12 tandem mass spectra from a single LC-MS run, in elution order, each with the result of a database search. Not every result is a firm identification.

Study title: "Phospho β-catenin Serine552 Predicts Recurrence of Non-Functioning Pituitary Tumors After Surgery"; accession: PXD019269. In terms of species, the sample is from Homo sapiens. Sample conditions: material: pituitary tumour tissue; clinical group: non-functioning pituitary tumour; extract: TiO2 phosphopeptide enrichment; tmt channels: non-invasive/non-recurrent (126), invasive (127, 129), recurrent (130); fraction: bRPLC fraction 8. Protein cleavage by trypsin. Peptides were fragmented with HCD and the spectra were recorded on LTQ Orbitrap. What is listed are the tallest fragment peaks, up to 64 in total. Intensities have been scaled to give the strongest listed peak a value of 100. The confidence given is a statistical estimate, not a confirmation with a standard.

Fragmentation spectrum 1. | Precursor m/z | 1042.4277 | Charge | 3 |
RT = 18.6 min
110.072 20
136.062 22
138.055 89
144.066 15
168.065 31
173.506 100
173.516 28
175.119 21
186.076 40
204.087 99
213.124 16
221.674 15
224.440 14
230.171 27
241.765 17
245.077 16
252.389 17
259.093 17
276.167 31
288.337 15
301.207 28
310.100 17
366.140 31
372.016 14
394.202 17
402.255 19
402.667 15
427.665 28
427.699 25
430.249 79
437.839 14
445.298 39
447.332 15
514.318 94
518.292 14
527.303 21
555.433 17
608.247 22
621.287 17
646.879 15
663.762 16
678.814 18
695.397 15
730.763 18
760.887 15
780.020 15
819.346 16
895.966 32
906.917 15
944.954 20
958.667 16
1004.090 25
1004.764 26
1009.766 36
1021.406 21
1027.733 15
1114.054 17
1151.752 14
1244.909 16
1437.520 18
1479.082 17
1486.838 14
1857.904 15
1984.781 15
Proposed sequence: (tmt)-AEPPASDSENEDVNQHGSDS(ph)ESEETR
Match probability: 0.80
Also possible: (tmt)-AEPPASDSENEDVNQHGS(ph)DSESEETR, 0.05
Fragment annotation (top candidate): 110.072 [imm(H)]; 175.119 [y1+]; 230.171 [cleaved tag]; 276.167 [y2+]; 301.207 [b1+]; 402.255 [a2+]; 430.249 [b2+]; 527.303 [b3+]; 608.247 [y11-H3PO4++]; 621.287 [y5+]; 695.397 [b5+]; 819.346 [y7-H3PO4+]; 1009.766 [precursor-H3PO4+++]; 1021.406 [y9-H3PO4+]

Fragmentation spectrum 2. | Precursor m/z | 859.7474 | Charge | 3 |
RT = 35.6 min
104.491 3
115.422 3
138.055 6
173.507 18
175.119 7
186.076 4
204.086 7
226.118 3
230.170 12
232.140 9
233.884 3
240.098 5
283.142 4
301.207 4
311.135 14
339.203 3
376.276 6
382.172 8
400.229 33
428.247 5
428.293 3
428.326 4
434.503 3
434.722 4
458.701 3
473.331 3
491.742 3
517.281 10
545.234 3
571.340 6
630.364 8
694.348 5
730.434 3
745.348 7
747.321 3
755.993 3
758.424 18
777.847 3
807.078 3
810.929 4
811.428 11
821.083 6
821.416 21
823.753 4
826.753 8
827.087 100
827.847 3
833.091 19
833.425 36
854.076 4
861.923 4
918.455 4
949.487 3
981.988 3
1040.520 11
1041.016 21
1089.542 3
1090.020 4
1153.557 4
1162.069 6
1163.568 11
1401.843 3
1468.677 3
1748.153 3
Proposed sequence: (tmt)-ASEIQPLQGTNENRENS(ph)PAGR
Match probability: 0.90
Also possible: none found
Fragment annotation: 175.119 [y1+]; 226.118 [int. PAG]; 230.170 [cleaved tag]; 232.140 [y2+]; 301.207 [b1+]; 339.203 [int. IQP]; 400.229 [y4+]; 434.722 [y8-H3PO4++]; 491.742 [y9-H3PO4++]; 517.281 [b3+]; 630.364 [b4+]; 730.434 [a5+]; 758.424 [b5+]; 827.087 [precursor-H3PO4+++]; 854.076 [precursor-NH3+++]; 981.988 [y18-H3PO4++]; 1040.520 [b17-H3PO4++]; 1041.016 [b17-H3PO4++ isotope]; 1090.020 [y20-H3PO4++]

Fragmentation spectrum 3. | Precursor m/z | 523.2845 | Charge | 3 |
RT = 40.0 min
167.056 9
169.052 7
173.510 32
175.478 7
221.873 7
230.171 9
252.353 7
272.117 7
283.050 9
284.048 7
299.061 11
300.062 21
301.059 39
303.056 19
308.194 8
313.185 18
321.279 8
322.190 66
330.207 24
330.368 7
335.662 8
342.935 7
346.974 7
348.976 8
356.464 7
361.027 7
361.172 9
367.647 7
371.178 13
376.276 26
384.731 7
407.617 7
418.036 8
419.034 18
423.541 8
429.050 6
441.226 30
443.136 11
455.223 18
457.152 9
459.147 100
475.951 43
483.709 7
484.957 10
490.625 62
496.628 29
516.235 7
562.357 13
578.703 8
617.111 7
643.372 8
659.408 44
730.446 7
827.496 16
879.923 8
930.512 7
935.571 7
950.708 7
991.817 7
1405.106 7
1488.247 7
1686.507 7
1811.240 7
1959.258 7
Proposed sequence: (tmt)-SRTS(ph)PAPWK(tmt)
Match probability: 0.70
Also possible: (tmt)-S(ph)RTSPAPWK(tmt), 0.15; (tmt)-SRT(ph)SPAPWK(tmt), 0.10
Fragment annotation (top candidate): 230.171 [cleaved tag]; 322.190 [b4-H3PO4++]; 330.207 [y3++]; 371.178 [b4++]; 376.276 [y1+]; 455.223 [b6++]; 490.625 [precursor-H3PO4+++]; 562.357 [y2+]; 643.372 [b4-H3PO4+]; 659.408 [y3+]; 730.446 [y4+]; 827.496 [y5+]

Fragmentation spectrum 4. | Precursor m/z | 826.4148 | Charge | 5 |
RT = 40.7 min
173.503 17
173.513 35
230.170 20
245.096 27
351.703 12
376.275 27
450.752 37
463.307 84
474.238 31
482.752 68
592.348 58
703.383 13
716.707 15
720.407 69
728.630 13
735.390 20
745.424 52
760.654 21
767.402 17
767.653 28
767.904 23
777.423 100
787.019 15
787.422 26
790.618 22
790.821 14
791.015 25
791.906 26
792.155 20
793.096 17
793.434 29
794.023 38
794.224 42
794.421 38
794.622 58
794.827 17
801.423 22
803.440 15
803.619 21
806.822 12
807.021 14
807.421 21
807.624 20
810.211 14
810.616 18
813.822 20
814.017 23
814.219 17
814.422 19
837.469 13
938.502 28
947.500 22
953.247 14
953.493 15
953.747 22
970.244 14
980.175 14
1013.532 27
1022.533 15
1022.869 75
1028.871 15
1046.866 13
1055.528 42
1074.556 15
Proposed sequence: (tmt)-EDS(ph)K(tmt)EAEK(tmt)SGEATDGARPQALPEPM(ox)QESK(tmt)
Match probability: 0.50
Also possible: (tmt)-EDSK(tmt)EAEK(tmt)S(ph)GEATDGARPQALPEPM(ox)QESK(tmt), 0.35
Fragment annotation (top candidate): 230.170 [cleaved tag]; 351.703 [y4-H2O++]; 376.275 [y1+]; 450.752 [y6-CH4SO++]; 463.307 [y2+]; 474.238 [b2+]; 482.752 [y6++]; 592.348 [y3+]; 703.383 [y4-NH3+]; 720.407 [y4+]; 791.906 [y12-NH3++]; 803.440 [y5-CH4SO+]; 806.822 [precursor-H3PO4^5]; 807.021 [precursor-H3PO4^5 isotope]; 837.469 [b9-H3PO4++]; 1055.528 [b23+++]

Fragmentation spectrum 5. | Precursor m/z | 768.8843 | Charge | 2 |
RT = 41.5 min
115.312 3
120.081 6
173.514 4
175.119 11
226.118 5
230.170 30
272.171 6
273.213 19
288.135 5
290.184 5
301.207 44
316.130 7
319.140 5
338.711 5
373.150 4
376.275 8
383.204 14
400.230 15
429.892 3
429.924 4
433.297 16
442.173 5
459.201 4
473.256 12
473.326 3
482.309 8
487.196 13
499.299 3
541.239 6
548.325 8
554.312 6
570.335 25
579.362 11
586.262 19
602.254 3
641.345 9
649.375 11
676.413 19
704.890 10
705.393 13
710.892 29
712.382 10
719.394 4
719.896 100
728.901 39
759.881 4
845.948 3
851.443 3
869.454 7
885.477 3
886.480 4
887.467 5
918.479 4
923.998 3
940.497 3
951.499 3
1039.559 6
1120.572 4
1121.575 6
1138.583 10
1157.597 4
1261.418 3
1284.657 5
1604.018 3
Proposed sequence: (tmt)-APSS(ph)LSDAVPQR
Match probability: 0.65
Also possible: (tmt)-APS(ph)SLSDAVPQR, 0.35
Fragment annotation (top candidate): 175.119 [y1+]; 226.118 [int. PQ]; 230.170 [cleaved tag]; 273.213 [a1+]; 301.207 [b1+]; 383.204 [y3-NH3+]; 400.230 [y3+]; 499.299 [y4+]; 554.312 [b4-H3PO4+]; 570.335 [y5+]; 719.896 [precursor-H3PO4++]; 759.881 [precursor-H2O++]; 869.454 [b7-H3PO4+]; 885.477 [y8+]; 940.497 [b8-H3PO4+]; 1039.559 [b9-H3PO4+]; 1138.583 [y11-H3PO4+]

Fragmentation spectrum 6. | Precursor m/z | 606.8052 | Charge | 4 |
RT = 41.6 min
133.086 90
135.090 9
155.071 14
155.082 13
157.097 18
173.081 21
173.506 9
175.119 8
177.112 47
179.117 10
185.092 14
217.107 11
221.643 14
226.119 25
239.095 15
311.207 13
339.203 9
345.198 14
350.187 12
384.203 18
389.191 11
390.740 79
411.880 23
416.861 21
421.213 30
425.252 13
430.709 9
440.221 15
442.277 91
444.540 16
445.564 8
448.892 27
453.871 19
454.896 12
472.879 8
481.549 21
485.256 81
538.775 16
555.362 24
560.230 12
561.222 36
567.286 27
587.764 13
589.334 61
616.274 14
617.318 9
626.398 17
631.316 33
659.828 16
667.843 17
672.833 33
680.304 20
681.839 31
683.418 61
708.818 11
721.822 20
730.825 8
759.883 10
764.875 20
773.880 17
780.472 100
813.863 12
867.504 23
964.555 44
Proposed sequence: (tmt)-DAS(ph)PGRGSHGQTPSPGALPLGR
Match probability: 0.98
Also possible: none found
Fragment annotation: 155.082 [int. PG]; 157.097 [int. PS-CO]; 175.119 [y1+]; 185.092 [int. PS]; 221.643 [y4++]; 226.119 [int. PGA]; 339.203 [int. PGAL]; 345.198 [b1+]; 390.740 [y8++]; 425.252 [y4-NH3+]; 442.277 [y4+]; 453.871 [b11+++]; 485.256 [b3-H3PO4+]; 538.775 [b9-H3PO4++]; 555.362 [y5+]; 567.286 [b10-H3PO4++]; 587.764 [b9++]; 616.274 [b10++]; 626.398 [y6+]; 631.316 [b11-H3PO4++]; 680.304 [b11++]; 681.839 [b12-H3PO4++]; 683.418 [y7+]; 721.822 [b12-H2O++]; 730.825 [b12++]; 773.880 [b14-H3PO4++]; 780.472 [y8+]; 813.863 [b14-H2O++]; 867.504 [y9+]; 964.555 [y10+]

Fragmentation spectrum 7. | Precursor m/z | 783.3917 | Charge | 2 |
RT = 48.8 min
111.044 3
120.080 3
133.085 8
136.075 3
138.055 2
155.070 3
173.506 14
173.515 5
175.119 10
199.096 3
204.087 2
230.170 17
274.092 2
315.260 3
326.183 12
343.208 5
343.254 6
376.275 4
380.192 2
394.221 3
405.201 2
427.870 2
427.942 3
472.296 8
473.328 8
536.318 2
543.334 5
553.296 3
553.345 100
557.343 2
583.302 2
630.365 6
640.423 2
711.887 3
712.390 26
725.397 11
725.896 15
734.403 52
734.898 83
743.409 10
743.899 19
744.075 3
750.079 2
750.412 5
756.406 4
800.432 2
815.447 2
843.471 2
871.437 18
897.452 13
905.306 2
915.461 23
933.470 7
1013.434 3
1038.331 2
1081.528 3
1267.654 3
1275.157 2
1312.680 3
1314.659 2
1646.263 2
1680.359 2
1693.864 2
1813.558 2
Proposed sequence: (tmt)-LEASTS(ph)DPLPAR
Match probability: 0.60
Also possible: (tmt)-LEAST(ph)SDPLPAR, 0.35
Fragment annotation (top candidate): 175.119 [y1+]; 230.170 [cleaved tag]; 315.260 [a1+]; 326.183 [y3-NH3+]; 343.208 [y3+]; 343.254 [b1+]; 472.296 [b2+]; 536.318 [y5-NH3+]; 543.334 [b3+]; 553.345 [y5+]; 630.365 [b4+]; 734.403 [precursor-H3PO4++]; 734.898 [precursor-H3PO4++ isotope]; 800.432 [b6-H3PO4+]; 915.461 [b7-H3PO4+]; 1013.434 [b7+]

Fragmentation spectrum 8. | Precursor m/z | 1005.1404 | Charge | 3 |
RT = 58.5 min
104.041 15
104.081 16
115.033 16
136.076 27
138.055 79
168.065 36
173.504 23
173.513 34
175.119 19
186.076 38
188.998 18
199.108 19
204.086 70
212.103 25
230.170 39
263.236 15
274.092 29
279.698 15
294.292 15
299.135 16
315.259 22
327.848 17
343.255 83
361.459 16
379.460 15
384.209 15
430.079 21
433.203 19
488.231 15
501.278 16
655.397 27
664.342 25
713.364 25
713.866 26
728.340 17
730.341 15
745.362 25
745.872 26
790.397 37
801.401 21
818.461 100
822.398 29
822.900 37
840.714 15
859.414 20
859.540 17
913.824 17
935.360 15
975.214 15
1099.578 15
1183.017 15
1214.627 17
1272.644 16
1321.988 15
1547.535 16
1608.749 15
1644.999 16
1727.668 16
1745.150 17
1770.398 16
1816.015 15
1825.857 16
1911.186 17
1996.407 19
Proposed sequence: (tmt)-LPNTYPNSSS(ph)PGPGGLGGSVHYATM(ox)AR
Match probability: 0.45
Also possible: (tmt)-LPNTYPNS(ph)SSPGPGGLGGSVHYATM(ox)AR, 0.25; (tmt)-LPNTYPNSS(ph)SPGPGGLGGSVHYATM(ox)AR, 0.20
Fragment annotation (top candidate): 136.076 [imm(Y)]; 175.119 [y1+]; 212.103 [int. GPG]; 230.170 [cleaved tag]; 299.135 [int. PNS]; 315.259 [a1+]; 343.255 [b1+]; 433.203 [y7++]; 501.278 [y5-CH4SO+]; 655.397 [b4+]; 664.342 [y6-CH4SO+]; 713.364 [y15-CH4SO++]; 713.866 [y15-CH4SO++ isotope]; 728.340 [y6+]; 745.362 [y15++]; 790.397 [y17-CH4SO++]; 801.401 [y7-CH4SO+]; 818.461 [b5+]; 822.398 [y17++]; 822.900 [y17++ isotope]; 1214.627 [y12-CH4SO+]; 1272.644 [b10-H3PO4+]

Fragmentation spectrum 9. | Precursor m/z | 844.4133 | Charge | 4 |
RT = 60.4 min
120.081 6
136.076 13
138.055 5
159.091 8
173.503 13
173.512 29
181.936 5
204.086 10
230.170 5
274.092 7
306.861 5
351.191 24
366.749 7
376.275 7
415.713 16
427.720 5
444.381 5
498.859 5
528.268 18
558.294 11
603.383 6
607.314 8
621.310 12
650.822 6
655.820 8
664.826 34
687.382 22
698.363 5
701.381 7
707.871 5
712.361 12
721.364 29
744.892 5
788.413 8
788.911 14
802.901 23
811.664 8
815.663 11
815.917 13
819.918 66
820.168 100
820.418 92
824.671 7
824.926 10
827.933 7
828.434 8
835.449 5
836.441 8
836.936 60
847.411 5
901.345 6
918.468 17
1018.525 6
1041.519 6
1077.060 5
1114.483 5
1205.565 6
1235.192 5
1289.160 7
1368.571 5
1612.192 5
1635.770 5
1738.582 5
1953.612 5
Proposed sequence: (tmt)-ERADEPQWSLYPSDS(ph)QVSEEVK(tmt)TR
Match probability: 0.45
Also possible: (tmt)-ERADEPQWSLYPSDSQVS(ph)EEVK(tmt)TR, 0.40
Fragment annotation (top candidate): 136.076 [imm(Y)]; 159.091 [imm(W)]; 230.170 [cleaved tag]; 351.191 [b4++]; 366.749 [y4++]; 415.713 [b5++]; 528.268 [b7++]; 621.310 [b8++]; 655.820 [b9-H2O++]; 664.826 [b9++]; 687.382 [y10-H3PO4++]; 701.381 [b4+]; 712.361 [b10-H2O++]; 721.364 [b10++]; 744.892 [y11-H3PO4++]; 788.413 [y12-H3PO4++]; 788.911 [y12-H3PO4++ isotope]; 802.901 [b11++]; 819.918 [precursor-H3PO4++++]; 820.168 [precursor-H3PO4++++ isotope]; 820.418 [precursor-H3PO4++++ 2nd isotope]; 836.936 [y13-H3PO4++]; 918.468 [y14-H3PO4++]; 1018.525 [y16-H3PO4++]

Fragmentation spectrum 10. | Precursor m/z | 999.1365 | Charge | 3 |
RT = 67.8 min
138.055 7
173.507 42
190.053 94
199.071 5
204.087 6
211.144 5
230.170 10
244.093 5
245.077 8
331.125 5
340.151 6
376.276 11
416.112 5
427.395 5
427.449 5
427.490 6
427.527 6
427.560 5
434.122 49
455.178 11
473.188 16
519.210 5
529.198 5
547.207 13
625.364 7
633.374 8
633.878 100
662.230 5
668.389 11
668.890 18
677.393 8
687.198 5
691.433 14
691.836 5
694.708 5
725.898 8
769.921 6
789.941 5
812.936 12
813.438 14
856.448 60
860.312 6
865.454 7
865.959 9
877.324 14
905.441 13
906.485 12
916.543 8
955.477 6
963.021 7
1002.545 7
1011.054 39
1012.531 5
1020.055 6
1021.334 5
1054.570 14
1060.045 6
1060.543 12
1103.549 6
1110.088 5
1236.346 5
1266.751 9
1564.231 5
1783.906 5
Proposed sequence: (ac)-M(ox)EDLDQSPLVSSSDS(ph)PPRPQPAFK(tmt)
Match probability: 0.80
Also possible: (ac)-M(ox)EDLDQSPLVSS(ph)SDSPPRPQPAFK(tmt), 0.10; (ac)-M(ox)EDLDQSPLVSSS(ph)DSPPRPQPAFK(tmt), 0.05
Fragment annotation (top candidate): 190.053 [b1+]; 211.144 [int. PL]; 230.170 [cleaved tag]; 244.093 [int. DQ]; 245.077 [int. ED]; 331.125 [int. DQS]; 376.276 [y1+]; 416.112 [b3-H2O+]; 434.122 [b3+]; 473.188 [int. EDLD]; 519.210 [a4+]; 529.198 [b4-H2O+]; 547.207 [b4+]; 625.364 [y9-NH3++]; 633.878 [y9++]; 662.230 [b5+]; 668.389 [y10-H3PO4++]; 668.890 [y10-H3PO4++ isotope]; 691.433 [y4+]; 725.898 [y11-H3PO4++]; 812.936 [y13-H3PO4++]; 813.438 [y13-H3PO4++ isotope]; 856.448 [y14-H3PO4++]; 877.324 [b7+]; 905.441 [y14++]; 916.543 [y6+]; 1011.054 [y17-H3PO4++]; 1054.570 [y18-H3PO4++]; 1060.045 [y17++]; 1060.543 [y17++ isotope]; 1103.549 [y18++]; 1266.751 [y9+]

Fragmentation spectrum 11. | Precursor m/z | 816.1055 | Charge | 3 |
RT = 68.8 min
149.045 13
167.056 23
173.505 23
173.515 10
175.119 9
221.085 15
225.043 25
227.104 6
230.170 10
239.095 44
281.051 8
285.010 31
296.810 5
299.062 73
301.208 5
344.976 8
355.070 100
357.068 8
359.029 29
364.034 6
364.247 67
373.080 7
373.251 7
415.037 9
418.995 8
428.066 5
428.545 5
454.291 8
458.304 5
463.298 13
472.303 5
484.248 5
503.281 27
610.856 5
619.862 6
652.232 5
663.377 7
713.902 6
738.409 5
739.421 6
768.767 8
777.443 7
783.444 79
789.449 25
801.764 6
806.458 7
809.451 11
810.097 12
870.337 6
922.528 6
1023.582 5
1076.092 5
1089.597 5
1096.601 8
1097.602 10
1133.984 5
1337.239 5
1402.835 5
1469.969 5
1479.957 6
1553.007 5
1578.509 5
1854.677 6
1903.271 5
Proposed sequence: (tmt)-AK(tmt)S(ph)PTPESSTIASYVTLR
Match probability: 0.70
Also possible: (tmt)-AK(tmt)SPT(ph)PESSTIASYVTLR, 0.20; (tmt)-AK(tmt)SPTPES(ph)STIASYVTLR, 0.05
Fragment annotation (top candidate): 175.119 [y1+]; 230.170 [cleaved tag]; 301.208 [b1+]; 364.247 [b3-H3PO4++]; 463.298 [b5-H3PO4++]; 503.281 [b5-H2O++]; 619.862 [b8-H3PO4++]; 663.377 [b9-H3PO4++]; 713.902 [b10-H3PO4++]; 738.409 [y6+]; 783.444 [precursor-H3PO4+++]; 809.451 [y7+]; 810.097 [precursor-H2O+++]; 922.528 [b4+]; 1023.582 [b5+]

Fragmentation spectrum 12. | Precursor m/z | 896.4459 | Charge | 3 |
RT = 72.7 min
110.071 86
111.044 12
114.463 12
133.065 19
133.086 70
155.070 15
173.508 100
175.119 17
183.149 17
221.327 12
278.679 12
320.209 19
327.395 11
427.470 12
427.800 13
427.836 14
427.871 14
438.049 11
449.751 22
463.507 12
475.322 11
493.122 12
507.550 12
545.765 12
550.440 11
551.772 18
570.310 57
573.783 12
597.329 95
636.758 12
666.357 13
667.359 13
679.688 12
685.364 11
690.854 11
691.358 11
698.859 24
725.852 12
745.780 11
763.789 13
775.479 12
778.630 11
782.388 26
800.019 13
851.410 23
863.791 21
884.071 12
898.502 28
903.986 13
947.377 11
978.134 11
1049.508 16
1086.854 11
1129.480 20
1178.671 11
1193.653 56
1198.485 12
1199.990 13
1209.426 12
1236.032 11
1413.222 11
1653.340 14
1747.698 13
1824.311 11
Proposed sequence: (tmt)-GPGEPDS(ph)PTPLHPPTPPILSTDR
Match probability: 0.85
Also possible: (tmt)-GPGEPDSPT(ph)PLHPPTPPILSTDR, 0.05
Fragment annotation (top candidate): 110.071 [imm(H)]; 175.119 [y1+]; 449.751 [y8++]; 570.310 [b4+]; 597.329 [y11++]; 667.359 [b5+]; 698.859 [b12-H3PO4++]; 782.388 [b6+]; 851.410 [b7-H3PO4+]; 863.791 [precursor-H3PO4+++]; 898.502 [y8+]; 1049.508 [b9-H3PO4+]; 1129.480 [b9-H2O+]; 1193.653 [y11+]